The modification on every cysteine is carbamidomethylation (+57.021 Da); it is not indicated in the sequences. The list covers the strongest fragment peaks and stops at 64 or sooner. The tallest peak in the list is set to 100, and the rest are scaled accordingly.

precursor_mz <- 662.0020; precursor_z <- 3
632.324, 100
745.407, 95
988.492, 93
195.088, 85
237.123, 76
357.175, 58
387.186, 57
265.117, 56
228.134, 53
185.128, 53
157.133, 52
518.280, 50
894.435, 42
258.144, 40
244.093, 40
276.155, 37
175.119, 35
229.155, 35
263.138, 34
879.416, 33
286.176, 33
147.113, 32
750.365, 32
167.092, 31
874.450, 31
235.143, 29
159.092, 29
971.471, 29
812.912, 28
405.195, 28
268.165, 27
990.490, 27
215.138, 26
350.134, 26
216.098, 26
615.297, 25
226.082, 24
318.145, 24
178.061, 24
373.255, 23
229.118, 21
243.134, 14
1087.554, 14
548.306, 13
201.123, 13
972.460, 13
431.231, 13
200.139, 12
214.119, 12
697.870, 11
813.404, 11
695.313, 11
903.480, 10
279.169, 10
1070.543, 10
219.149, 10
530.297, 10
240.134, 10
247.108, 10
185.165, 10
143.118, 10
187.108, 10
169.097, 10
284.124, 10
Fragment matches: y1 +K 147.113 | y2 +E 276.155 | y3 +E 405.195 | y4 +L 518.280 | y5 +N 632.324 | y6 +L 745.407 | y7 +E 874.450 | y8 +N 988.492 | y9 +V 1087.554 | b2 +LA 185.128 | b3 +T 286.176 | b5 +YV 548.306 | b7 +SD 750.365 | y2-H2O 258.144 | y3-H2O 387.186 | y5-NH3 615.297 | y8-NH3 971.471 | y9-NH3 1070.543 | b3-H2O 268.165 | b4-H2O 431.231 | b5-H2O 530.297 | b8-H2O 879.416 | a2 157.133 | internal-VS-H2O 169.097 | internal-VS 187.108 | internal-LN-CO 200.139 | internal-VN 214.119 | internal-EL-CO 215.138 | internal-NE-CO 216.098 | internal-NE-H2O 226.082 | internal-LN 228.134 | internal-YV-CO 235.143 | internal-TY-CO 237.123 | internal-EL 243.134 | internal-NE 244.093 | internal-TY-H2O 247.108 | internal-YV 263.138 | internal-TY 265.117 | internal-SDF 350.134 | internal-NEL 357.175
First choice: LATYVSDFVNELNLEEK
Probability: 99%
Other candidates: -
Modified residues: none
Formula: C89H138N20O31
Monoisotopic mass: 1982.9837 Da
Cleavages seen: 13 of 16
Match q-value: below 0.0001
Organism: Danio rerio
Neutral mass: 1982.984 Da

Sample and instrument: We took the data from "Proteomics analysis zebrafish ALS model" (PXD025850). Sample organism: Danio rerio. Sample conditions: material: whole larvae; time: 6 days post fertilization. Cleavage enzyme: trypsin. The instrument used was Q Exactive.